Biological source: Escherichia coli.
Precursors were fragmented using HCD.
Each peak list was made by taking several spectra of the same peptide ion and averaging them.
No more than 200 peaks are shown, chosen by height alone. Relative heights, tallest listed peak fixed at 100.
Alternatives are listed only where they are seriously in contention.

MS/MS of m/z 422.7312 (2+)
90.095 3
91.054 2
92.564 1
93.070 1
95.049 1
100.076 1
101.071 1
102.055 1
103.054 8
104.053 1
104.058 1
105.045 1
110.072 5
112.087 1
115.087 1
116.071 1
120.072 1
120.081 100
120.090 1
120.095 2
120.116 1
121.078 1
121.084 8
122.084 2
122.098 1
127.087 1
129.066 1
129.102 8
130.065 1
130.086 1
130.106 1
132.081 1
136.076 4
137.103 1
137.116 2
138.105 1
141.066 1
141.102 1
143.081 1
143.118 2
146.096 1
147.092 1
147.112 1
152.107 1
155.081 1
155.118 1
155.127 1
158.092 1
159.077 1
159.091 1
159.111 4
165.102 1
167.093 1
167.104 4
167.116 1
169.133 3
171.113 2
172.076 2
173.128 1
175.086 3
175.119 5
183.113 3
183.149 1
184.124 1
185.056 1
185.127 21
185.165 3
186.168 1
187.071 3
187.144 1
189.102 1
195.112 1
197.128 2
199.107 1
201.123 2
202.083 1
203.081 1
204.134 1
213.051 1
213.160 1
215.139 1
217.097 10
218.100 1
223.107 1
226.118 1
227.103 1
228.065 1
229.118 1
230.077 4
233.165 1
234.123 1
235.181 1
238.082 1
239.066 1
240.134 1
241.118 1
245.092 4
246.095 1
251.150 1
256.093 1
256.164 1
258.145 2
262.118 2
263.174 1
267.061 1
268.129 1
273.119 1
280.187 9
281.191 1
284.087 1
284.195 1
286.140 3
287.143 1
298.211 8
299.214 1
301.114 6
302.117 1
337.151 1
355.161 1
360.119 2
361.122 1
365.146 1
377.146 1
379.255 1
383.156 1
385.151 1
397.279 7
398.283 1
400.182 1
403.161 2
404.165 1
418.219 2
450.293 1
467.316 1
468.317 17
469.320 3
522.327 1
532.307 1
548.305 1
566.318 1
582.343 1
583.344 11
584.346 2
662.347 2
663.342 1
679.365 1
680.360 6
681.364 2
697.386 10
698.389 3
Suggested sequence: FNDAVIR(+10), confident
Calculated mass: 843.4478 Da | Share of listed intensity explained: 59% | Bond coverage: 6 of 6 | Taxon: Escherichia coli | Stretches of unproven order: none
Identified fragments: imm F at 120.081, int AV-CO at 143.118, int DA-CO at 159.077, y1-H2O at 167.116, int AV at 171.113, y1 at 185.127, int VI-CO at 185.165, int VI-CO 13C at 186.168, int DA at 187.071, int ND-CO at 202.083, int VI at 213.160, int ND at 230.077, a2 at 234.123, b2-NH3 at 245.092, b2-NH3 13C at 246.095, b2 at 262.118, int AVI at 284.195, int DAV at 286.140, int DAV 13C at 287.143, y2 at 298.211, y2 13C at 299.214, int NDA at 301.114, int NDA 13C at 302.117, b3-NH3 at 360.119, b3-NH3 13C at 361.122, b3 at 377.146, y3 at 397.279, y3 13C at 398.283, int NDAV at 400.182, y4 at 468.317, y4 13C at 469.320, y5-NH3 at 566.318, y5 at 583.344, y5 13C at 584.346, y6-NH3 at 680.360, y6-NH3 13C at 681.364, y6 at 697.386, y6 13C at 698.389